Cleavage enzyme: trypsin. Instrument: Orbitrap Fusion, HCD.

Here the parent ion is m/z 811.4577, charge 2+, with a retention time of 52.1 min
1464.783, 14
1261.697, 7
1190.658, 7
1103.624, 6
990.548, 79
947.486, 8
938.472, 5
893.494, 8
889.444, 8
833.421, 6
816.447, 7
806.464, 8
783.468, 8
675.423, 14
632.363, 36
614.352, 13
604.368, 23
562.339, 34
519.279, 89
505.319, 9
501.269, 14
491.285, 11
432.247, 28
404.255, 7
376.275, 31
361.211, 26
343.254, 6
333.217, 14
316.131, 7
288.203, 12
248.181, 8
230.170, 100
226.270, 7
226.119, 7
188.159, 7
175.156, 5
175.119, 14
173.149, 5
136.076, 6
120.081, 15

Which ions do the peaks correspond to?
intact tag (230.170) | PSM internal (316.131) | a1 (333.217) | b1 (361.211) | y1 (376.275) | a2 (404.255) | b2 (432.247) | a3 (491.285) | b3-H2O (501.269) | y2 (505.319) | b3 (519.279) | y3 (562.339) | a4 (604.368) | b4-H2O (614.352) | b4 (632.363) | y4 (675.423) | y5 (806.464) | b6 (816.447) | y6 (893.494) | b7 (947.486) | y7 (990.548) | y8 (1103.624) | y9 (1190.658) | y10 (1261.697)

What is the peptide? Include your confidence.
(+229.16)-MASIPSMIGEK(+229.16) (secure, 99%)